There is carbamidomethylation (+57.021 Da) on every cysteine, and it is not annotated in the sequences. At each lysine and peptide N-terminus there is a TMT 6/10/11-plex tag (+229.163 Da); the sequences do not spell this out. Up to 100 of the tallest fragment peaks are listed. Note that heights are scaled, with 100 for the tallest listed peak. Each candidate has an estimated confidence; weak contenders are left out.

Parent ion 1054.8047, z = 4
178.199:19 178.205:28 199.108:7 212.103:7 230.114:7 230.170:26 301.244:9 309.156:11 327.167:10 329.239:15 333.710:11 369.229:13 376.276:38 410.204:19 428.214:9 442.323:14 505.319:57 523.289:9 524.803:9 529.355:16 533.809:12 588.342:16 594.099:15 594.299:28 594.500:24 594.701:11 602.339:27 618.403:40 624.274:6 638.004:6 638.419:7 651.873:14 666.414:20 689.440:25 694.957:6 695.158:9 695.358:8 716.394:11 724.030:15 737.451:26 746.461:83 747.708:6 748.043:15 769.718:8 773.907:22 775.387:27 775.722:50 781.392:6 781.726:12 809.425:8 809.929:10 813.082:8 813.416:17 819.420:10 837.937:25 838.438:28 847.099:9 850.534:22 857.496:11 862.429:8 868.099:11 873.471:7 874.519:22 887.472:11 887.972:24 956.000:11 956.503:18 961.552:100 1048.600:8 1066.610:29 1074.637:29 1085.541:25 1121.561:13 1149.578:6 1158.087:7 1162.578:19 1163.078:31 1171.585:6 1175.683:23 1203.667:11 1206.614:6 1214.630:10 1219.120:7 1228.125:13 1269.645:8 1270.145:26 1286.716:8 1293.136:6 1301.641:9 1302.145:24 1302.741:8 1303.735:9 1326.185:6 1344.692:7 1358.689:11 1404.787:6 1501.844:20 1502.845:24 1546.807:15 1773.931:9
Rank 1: VISHAISEHVEDAGVHSGDATLM[+15.9949]LPTQTISQGAIEK (99%)
Modifications: oxidation on M23 | Monoisotopic mass: 4215.1887 Da | Precursor error: +0.2 ppm | Explained intensity: 73% | Bond coverage: 32 of 35 | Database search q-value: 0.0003 | From protein: Carbamoyl-phosphate synthase [ammonia], mitochondrial (Cps1, Q8C196) | Residues: 1187-1222 | Taxon: Mus musculus
Fragment ions: 199.108 -> internal PT, 212.103 -> internal TQ-H2O, 230.114 -> internal TQ, 230.170 -> whole tag, 301.244 -> a1, 309.156 -> internal PTQ-H2O, 327.167 -> internal PTQ, 329.239 -> b1, 333.710 -> b4++, 369.229 -> b5++, 376.276 -> y1, 428.214 -> internal PTQT, 442.323 -> b2, 505.319 -> y2, 524.803 -> b8-H2O++, 529.355 -> b3, 533.809 -> b8++, 588.342 -> y9++, 602.339 -> b9++, 618.403 -> y3, 638.419 -> a4, 651.873 -> b10++, 666.414 -> b4, 689.440 -> y4, 716.394 -> b11++, 724.030 -> b19+++, 737.451 -> b5, 746.461 -> y5, 747.708 -> b20+++, 748.043 -> b20+++ isotope, 773.907 -> b12++, 781.392 -> b21+++, 781.726 -> b21+++ isotope, 809.425 -> b13++, 809.929 -> b13++ isotope, 837.937 -> b14++, 838.438 -> b14++ isotope, 850.534 -> b6, 857.496 -> y6-NH3, 868.099 -> b23+++, 874.519 -> y6, 887.472 -> b15++, 956.000 -> b16++, 956.503 -> b16++ isotope, 961.552 -> y7, 1048.600 -> b8-H2O, 1066.610 -> b8, 1074.637 -> y8, 1085.541 -> b19++, 1162.578 -> b21-H2O++, 1163.078 -> b21-H2O++ isotope, 1171.585 -> b21++, 1175.683 -> y9, 1203.667 -> b9, 1219.120 -> b22-H2O++, 1228.125 -> b22++, 1286.716 -> y10-NH3, 1301.641 -> b23++, 1302.145 -> b23++ isotope, 1302.741 -> b10, 1303.735 -> y10, 1404.787 -> y11, 1501.844 -> y12, 1502.845 -> y12 isotope, 1546.807 -> b12, 1773.931 -> b15

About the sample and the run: Taxon: Mus musculus. Sample conditions: run type: fraction series; material: liver; genotype: Hlcs floxed; time: 24 h fasted; tmt mix: eGFP-injected control and iCre-injected Hlcs liver knockout; fraction: 3. Proteins were proteolysed with trypsin. Note that the data were acquired on Orbitrap Fusion Lumos with HCD fragmentation.